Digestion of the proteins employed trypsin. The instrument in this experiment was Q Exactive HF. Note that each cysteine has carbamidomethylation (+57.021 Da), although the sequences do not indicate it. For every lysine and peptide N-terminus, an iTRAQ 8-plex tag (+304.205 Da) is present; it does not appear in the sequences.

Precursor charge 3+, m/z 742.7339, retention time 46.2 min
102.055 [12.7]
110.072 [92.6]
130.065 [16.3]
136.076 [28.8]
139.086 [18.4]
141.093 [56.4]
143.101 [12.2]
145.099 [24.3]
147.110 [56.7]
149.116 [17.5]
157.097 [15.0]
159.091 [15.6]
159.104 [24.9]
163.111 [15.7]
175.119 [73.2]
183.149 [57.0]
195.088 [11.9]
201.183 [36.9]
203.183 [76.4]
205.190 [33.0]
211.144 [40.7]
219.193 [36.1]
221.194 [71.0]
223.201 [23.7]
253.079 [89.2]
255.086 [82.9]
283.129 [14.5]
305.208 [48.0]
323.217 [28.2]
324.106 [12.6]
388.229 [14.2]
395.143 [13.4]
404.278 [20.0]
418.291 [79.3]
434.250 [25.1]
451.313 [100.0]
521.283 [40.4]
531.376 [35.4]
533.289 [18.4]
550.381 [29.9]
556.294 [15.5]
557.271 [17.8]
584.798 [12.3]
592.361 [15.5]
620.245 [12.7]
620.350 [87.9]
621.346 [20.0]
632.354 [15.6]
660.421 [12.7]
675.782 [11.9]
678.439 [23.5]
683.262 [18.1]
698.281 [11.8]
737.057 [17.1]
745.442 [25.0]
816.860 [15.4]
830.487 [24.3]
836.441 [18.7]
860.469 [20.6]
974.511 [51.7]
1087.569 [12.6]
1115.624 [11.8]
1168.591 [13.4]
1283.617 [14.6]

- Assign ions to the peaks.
    175.119 y1+
  533.289 y4+
  632.354 y5+
  745.442 y6+
  860.469 y7+
  974.511 y8+
  556.294 y9++
  1168.591 y10+
  584.798 y10++
  1283.617 y11+
  521.283 b2+
  620.350 b3+
  830.487 b5+
  1115.624 b8+
  592.361 a3+
  737.057 p-NH3+++
  102.055 E immonium
  110.072 H immonium

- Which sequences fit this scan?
  SEVPLIDGHNDLVMNIR (99%)